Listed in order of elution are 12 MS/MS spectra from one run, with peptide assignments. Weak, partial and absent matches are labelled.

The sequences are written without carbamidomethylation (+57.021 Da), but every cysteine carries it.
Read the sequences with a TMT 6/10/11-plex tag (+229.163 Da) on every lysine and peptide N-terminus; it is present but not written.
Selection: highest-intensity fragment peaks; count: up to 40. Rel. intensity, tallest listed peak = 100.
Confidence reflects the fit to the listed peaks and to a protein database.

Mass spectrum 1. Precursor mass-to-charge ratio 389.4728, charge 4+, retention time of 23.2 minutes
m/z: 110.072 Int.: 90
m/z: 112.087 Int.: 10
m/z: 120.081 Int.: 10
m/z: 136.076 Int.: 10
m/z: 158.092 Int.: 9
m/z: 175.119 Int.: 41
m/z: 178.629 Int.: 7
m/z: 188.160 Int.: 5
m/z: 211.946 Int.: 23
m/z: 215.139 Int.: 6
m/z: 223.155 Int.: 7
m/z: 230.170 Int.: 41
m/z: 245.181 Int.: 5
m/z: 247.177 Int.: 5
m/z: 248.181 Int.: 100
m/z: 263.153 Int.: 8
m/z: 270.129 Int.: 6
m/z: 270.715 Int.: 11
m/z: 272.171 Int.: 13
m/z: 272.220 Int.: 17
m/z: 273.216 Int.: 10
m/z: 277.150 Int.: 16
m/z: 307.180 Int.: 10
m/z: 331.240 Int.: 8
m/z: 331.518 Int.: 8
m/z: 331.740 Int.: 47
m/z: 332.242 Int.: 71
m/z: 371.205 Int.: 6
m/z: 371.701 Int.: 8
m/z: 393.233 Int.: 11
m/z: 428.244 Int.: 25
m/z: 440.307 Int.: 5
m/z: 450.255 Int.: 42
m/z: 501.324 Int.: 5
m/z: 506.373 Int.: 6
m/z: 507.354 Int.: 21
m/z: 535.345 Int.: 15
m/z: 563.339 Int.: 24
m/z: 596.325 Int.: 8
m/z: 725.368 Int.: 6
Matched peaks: 175.119 y1; 272.171 y2; 307.180 y5²⁺; 371.701 y6²⁺; 428.244 y7²⁺; 331.518 y8³⁺; 393.233 b1; 450.255 b2; 563.339 b3; 158.092 y1-NH3; 596.325 y5-NH3; 725.368 y6-NH3; 535.345 a3; 110.072 immonium H; 112.087 immonium R-NH3; 136.076 immonium Y; 230.170 tag ion
Peptide: YGLHLEANRPR (0.99)
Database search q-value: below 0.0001

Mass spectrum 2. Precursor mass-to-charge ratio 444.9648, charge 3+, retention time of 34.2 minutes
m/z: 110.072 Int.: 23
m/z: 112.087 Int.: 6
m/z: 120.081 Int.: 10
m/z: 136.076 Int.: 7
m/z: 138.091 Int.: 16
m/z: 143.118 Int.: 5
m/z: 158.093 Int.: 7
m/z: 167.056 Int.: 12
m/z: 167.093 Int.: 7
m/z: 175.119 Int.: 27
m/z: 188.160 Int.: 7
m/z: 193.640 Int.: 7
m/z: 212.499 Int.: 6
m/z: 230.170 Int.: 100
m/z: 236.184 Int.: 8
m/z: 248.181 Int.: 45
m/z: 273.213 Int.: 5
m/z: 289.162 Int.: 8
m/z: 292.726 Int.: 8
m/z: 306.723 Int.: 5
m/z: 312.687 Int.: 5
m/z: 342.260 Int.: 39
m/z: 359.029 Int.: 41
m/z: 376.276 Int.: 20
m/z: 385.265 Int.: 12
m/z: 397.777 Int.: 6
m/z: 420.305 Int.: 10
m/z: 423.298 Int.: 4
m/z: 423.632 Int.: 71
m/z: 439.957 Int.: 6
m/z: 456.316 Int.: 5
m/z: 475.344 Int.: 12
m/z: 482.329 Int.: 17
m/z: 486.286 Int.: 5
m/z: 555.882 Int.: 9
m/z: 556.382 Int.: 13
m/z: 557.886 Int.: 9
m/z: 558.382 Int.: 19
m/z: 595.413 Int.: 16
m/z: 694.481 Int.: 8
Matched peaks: 376.276 y1; 475.344 y2; 193.640 b1²⁺; 306.723 b3²⁺; 558.382 y3-CH4SO; 482.329 b2-NH3; 595.413 b3-NH3; 694.481 b4-NH3; 423.632 precursor-CH4SO³⁺; 112.087 immonium R-NH3; 230.170 tag ion
Peptide: RILVM(+15.99)VK (0.90)
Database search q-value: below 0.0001

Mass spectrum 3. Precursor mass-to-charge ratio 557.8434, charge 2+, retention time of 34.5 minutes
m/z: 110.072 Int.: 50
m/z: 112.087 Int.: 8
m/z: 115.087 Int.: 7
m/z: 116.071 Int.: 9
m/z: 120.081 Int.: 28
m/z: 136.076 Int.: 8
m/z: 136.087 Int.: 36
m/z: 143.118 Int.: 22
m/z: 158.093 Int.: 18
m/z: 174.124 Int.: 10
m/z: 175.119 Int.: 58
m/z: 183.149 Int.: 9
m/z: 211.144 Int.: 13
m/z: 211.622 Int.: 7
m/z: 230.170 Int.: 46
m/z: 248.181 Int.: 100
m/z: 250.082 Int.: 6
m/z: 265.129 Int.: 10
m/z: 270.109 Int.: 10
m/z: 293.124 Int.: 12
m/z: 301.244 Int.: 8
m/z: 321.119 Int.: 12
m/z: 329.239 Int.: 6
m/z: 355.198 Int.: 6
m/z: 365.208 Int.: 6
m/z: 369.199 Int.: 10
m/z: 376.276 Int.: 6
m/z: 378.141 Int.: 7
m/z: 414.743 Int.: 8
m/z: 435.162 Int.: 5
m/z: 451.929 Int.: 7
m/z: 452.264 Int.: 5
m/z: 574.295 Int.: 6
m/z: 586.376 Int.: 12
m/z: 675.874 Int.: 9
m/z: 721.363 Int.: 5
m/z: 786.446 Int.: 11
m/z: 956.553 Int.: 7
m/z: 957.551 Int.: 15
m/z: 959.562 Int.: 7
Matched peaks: 175.119 y1; 786.446 y8; 329.239 b1; 586.376 b4; 158.093 y1-NH3; 301.244 a1; 112.087 immonium R-NH3; 230.170 tag ion
Peptide: VGLSPASVR (0.90)
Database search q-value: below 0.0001

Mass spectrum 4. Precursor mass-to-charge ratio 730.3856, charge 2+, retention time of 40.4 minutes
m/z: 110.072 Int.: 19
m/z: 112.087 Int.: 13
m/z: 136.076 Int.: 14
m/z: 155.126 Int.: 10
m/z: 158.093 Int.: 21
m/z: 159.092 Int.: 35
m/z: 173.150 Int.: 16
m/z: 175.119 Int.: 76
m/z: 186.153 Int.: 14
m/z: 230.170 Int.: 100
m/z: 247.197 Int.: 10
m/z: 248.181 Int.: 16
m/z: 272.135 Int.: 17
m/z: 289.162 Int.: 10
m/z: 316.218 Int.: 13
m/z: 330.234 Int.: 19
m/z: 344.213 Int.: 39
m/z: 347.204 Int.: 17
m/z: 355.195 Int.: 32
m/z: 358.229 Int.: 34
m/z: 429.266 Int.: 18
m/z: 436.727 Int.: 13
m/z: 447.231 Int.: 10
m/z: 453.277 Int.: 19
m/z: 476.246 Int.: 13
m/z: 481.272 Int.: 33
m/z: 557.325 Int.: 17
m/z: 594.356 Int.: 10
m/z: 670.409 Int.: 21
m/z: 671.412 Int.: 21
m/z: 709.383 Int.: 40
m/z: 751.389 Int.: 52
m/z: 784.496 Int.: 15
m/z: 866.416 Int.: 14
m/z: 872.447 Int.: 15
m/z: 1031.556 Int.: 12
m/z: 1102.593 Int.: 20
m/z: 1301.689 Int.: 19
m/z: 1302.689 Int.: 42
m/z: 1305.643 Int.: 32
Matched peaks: 175.119 y1; 751.389 y5; 866.416 y6; 358.229 b1; 594.356 b3; 709.383 b4; 355.195 b4²⁺; 872.447 b5; 436.727 b5²⁺; 158.093 y1-NH3; 330.234 a1; 110.072 immonium H; 112.087 immonium R-NH3; 136.076 immonium Y; 230.170 tag ion
Peptide: QVHDYLHYR (0.65) / QVDHYLHYR (0.10)
The peaks leave doubt about the order of one residue pair.
Another precursor seems to contribute: QAAGIIAEEATR [z=2] - 347.204 y3; 429.266 b2; 476.246 y4; 557.325 b4; 670.409 b5

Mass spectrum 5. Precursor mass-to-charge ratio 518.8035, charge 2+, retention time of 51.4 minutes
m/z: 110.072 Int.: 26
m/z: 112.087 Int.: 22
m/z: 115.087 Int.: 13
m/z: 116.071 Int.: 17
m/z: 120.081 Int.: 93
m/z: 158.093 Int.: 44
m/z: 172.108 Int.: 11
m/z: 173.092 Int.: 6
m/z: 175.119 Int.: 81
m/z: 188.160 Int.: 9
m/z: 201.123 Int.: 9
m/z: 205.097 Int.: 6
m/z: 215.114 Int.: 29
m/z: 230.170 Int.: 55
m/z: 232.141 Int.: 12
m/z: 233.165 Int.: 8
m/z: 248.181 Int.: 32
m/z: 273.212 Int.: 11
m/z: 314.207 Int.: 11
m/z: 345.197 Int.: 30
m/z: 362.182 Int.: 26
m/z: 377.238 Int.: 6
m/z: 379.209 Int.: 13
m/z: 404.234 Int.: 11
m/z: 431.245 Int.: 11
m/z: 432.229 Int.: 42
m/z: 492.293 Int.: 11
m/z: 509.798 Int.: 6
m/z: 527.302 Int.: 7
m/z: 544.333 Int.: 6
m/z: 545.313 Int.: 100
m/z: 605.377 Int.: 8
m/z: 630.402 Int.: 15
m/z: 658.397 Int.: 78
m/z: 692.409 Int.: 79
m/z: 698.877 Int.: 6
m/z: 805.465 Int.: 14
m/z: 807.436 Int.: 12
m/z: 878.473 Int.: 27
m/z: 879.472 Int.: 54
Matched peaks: 175.119 y1; 232.141 y2; 379.209 y3; 492.293 y4; 605.377 y5; 692.409 y6; 345.197 b1; 432.229 b2; 545.313 b3; 658.397 b4; 805.465 b5; 158.093 y1-NH3; 215.114 y2-NH3; 362.182 y3-NH3; 527.302 b3-H2O; 404.234 a2; 630.402 a4; 509.798 precursor-H2O²⁺; 201.123 internal SL; 205.097 internal FG; 314.207 internal SLL; 112.087 immonium R-NH3; 120.081 immonium F; 230.170 tag ion
Peptide: DSLLFGR (0.99)
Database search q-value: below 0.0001
From protein: Heat shock protein DnaJ-like (Synpcc7942_2306, Q31KT3)
Location: 189-195
Protein's organism: Synechococcus elongatus

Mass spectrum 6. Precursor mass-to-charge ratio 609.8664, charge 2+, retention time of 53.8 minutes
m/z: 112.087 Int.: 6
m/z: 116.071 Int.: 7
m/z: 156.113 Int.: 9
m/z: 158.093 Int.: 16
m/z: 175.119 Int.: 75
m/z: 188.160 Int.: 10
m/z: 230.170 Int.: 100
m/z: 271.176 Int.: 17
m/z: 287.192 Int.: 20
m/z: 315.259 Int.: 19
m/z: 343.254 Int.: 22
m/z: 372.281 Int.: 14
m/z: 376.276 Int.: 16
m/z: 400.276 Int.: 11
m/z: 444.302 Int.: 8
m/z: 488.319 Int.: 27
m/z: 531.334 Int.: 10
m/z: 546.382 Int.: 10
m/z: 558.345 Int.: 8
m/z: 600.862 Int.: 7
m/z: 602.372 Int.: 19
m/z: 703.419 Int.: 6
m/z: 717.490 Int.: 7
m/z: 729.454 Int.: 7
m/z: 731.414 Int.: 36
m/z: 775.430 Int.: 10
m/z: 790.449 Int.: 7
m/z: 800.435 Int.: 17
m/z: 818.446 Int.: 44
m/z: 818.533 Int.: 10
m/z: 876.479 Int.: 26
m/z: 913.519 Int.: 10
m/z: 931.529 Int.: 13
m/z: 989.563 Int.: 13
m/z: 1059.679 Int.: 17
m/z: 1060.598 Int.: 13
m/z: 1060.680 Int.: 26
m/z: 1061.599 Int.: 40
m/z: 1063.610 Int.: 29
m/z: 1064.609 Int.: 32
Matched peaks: 175.119 y1; 488.319 y4; 775.430 y7; 876.479 y8; 343.254 b1; 444.302 b2; 531.334 b3; 602.372 b4; 731.414 b5; 818.446 b6; 931.529 b7; 158.093 y1-NH3; 271.176 y2-NH3; 800.435 b6-H2O; 913.519 b7-H2O; 315.259 a1; 703.419 a5; 790.449 a6; 600.862 precursor-H2O²⁺; 112.087 immonium R-NH3; 230.170 tag ion
Peptide: LTSAESLLR (0.99)
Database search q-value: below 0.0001

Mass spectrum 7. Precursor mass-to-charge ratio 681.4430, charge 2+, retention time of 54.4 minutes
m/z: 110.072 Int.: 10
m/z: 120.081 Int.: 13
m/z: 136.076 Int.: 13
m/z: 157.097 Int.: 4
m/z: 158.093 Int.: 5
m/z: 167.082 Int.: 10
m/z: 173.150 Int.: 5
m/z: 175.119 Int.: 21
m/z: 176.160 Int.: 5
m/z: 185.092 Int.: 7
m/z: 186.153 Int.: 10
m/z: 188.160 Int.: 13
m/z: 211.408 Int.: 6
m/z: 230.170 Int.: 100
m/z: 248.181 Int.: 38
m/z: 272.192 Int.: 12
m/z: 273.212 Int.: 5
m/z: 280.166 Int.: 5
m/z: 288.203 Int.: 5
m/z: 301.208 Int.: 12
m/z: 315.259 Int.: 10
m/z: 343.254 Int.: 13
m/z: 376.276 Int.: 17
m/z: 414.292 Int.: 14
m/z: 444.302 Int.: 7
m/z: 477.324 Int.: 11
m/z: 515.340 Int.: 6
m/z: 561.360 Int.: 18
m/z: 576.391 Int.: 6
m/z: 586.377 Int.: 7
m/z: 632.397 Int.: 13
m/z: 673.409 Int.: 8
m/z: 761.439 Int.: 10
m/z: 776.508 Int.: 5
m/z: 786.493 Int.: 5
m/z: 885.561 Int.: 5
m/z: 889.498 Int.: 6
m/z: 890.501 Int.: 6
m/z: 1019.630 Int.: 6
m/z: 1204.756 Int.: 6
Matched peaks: 376.276 y1; 477.324 y2; 576.391 y3; 776.508 y5; 1019.630 y8; 343.254 b1; 444.302 b2; 515.340 b3; 586.377 b4; 673.409 b5; 786.493 b6; 885.561 b7; 315.259 a1; 230.170 tag ion
Peptide: LTAASLVTK (0.99)
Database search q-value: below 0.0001

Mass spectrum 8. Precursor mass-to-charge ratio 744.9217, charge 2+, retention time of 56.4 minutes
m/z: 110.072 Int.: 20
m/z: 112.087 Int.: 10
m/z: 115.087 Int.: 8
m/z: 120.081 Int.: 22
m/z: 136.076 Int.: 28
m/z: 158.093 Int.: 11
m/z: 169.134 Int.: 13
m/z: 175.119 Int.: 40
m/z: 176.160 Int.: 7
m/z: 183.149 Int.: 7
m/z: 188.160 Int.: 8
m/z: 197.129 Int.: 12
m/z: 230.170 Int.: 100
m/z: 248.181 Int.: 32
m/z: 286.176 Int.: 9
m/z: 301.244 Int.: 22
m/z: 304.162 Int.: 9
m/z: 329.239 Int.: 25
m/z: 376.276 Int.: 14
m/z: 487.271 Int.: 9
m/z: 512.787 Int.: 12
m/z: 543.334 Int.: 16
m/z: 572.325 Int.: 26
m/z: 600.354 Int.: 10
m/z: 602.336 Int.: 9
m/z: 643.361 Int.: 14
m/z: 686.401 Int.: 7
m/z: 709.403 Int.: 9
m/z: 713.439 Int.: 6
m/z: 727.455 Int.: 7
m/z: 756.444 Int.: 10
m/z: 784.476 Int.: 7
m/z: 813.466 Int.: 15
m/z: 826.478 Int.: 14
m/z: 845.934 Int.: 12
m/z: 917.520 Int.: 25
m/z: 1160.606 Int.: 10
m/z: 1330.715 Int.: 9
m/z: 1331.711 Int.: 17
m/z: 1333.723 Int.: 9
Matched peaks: 286.176 y3; 917.520 y9; 1160.606 y11; 329.239 b1; 572.325 b3; 643.361 b4; 756.444 b5; 813.466 b6; 602.336 b9²⁺; 301.244 a1; 112.087 immonium R-NH3; 120.081 immonium F; 230.170 tag ion
Peptide: VQDALGFSRPVA (0.99)
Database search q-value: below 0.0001

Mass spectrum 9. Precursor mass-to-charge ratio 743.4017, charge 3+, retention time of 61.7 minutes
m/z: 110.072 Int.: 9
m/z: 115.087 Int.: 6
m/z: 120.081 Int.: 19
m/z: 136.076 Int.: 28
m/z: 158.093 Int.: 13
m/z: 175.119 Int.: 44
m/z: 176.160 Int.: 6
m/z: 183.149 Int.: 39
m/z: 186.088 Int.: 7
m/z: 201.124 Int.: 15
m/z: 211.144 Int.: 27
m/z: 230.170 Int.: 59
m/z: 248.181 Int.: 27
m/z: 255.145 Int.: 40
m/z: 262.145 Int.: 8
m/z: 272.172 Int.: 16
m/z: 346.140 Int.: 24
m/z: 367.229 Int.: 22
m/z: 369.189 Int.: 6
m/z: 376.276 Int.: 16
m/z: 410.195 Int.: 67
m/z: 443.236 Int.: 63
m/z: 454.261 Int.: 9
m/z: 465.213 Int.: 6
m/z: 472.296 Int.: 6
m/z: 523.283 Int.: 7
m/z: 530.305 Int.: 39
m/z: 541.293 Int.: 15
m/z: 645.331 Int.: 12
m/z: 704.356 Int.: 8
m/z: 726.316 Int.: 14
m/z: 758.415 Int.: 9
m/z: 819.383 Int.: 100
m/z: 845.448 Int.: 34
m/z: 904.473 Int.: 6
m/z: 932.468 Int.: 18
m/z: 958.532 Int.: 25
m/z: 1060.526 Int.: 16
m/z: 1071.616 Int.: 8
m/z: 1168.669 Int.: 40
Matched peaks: 175.119 y1; 530.305 y4; 645.331 y5; 758.415 y6; 845.448 y7; 958.532 y8; 1071.616 y9; 1168.669 y10; 367.229 b1; 454.261 b2; 541.293 b3; 704.356 b4; 819.383 b5; 410.195 b5²⁺; 932.468 b6; 1060.526 b7; 158.093 y1-NH3; 523.283 b3-H2O; 262.145 b3-H2O²⁺; 904.473 a6; 183.149 internal PL-CO; 201.124 internal LS; 211.144 internal PL; 110.072 immonium H; 136.076 immonium Y; 230.170 tag ion
Peptide: HSSYDIQPLLSLDQQVR (0.99)
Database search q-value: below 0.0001

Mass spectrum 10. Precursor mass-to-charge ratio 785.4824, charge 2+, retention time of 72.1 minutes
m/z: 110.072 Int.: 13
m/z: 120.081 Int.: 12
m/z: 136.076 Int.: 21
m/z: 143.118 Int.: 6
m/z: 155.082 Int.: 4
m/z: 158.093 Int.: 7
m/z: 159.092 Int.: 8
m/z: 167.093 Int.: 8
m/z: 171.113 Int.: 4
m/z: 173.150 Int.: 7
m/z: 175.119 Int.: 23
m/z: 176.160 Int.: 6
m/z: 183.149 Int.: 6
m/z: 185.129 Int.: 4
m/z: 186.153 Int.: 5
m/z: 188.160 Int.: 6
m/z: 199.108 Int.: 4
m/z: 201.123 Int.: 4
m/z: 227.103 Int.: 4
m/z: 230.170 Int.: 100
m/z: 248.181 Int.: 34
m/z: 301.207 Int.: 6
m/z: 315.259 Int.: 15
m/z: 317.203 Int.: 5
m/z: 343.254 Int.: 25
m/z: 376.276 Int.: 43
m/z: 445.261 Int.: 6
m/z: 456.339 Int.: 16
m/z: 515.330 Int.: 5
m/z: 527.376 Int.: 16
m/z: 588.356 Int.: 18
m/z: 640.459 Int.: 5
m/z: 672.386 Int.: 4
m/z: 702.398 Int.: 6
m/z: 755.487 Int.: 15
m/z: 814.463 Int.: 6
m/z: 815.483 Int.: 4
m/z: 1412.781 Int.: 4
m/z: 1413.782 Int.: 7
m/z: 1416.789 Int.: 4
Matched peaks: 376.276 y1; 588.356 y3; 702.398 y4; 815.483 y5; 343.254 b1; 456.339 b2; 527.376 b3; 640.459 b4; 755.487 b5; 315.259 a1; 230.170 tag ion
Peptide: ILAIDINPDK (0.99)
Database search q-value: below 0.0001

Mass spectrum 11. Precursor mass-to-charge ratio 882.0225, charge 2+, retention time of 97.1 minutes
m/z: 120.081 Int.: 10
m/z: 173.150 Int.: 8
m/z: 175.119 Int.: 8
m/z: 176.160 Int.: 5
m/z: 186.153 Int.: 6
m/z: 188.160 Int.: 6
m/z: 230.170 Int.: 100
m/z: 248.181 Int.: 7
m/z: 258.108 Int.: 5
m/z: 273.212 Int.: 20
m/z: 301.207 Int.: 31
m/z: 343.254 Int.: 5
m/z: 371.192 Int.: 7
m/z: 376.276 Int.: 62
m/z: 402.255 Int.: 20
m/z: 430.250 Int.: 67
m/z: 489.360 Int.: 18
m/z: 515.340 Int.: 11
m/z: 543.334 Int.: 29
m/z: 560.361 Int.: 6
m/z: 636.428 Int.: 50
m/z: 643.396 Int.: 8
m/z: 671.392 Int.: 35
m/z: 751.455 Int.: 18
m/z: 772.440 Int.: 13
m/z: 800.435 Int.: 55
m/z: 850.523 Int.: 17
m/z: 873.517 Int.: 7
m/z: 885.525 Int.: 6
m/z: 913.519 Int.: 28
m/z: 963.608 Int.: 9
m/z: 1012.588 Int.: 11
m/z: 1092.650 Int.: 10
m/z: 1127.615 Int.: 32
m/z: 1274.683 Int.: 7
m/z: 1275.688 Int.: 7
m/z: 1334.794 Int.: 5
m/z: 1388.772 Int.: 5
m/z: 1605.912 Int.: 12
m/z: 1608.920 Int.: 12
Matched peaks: 376.276 y1; 489.360 y2; 636.428 y3; 751.455 y4; 850.523 y5; 963.608 y6; 1092.650 y7; 301.207 b1; 430.250 b2; 543.334 b3; 671.392 b4; 800.435 b5; 913.519 b6; 1012.588 b7; 1127.615 b8; 1274.683 b9; 273.212 a1; 402.255 a2; 515.340 a3; 643.396 a4; 772.440 a5; 885.525 a6; 258.108 internal QE; 371.192 internal ELQ; 120.081 immonium F; 230.170 tag ion; 1275.688 b9 13C
Peptide: AELQEIVDFLK (0.99)
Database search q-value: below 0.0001

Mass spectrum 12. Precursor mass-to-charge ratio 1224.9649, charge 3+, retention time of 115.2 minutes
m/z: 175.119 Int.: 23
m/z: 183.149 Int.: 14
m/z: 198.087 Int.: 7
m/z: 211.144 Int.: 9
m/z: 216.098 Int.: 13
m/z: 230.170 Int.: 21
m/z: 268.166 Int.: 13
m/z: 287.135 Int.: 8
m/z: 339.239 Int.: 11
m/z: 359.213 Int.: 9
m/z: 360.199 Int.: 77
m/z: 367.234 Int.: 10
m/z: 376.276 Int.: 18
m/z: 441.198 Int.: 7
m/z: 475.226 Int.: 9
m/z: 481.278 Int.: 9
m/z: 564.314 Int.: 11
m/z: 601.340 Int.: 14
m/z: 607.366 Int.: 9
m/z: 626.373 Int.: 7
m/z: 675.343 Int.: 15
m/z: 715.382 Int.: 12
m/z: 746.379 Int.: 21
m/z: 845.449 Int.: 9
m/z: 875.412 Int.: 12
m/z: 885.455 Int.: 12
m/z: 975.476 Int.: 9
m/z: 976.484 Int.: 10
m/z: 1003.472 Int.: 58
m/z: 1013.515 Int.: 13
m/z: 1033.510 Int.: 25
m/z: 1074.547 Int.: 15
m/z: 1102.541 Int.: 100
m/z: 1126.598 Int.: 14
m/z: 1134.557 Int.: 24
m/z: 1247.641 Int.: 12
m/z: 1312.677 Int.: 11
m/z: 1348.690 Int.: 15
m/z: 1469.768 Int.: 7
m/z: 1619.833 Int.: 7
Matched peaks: 175.119 y1; 360.199 y3; 475.226 y4; 675.343 y6; 746.379 y7; 845.449 y8; 976.484 y9; 1033.510 y10; 1134.557 y11; 1247.641 y12; 1348.690 y13; 1619.833 y16; 359.213 b1; 601.340 b3; 715.382 b5; 875.412 b6; 1003.472 b7; 1102.541 b8; 1312.677 b10; 975.476 a7; 1074.547 a8; 183.149 internal PI-CO; 198.087 internal NT-H2O; 211.144 internal PI; 216.098 internal NT; 268.166 internal PIG; 287.135 internal NTA; 367.234 internal VPIG; 481.278 internal PIGVN; 230.170 tag ion
Peptide: ELEGGCQVPIGVNTAIADGTLTLTGMVASLDGQR (0.99)
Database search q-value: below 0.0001

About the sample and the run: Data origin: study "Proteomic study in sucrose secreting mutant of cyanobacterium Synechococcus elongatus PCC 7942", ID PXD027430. Material from Synechococcus elongatus PCC 7942 = FACHB-805 was analysed. Protein digestion was performed with trypsin. Spectra were acquired on Q Exactive HF.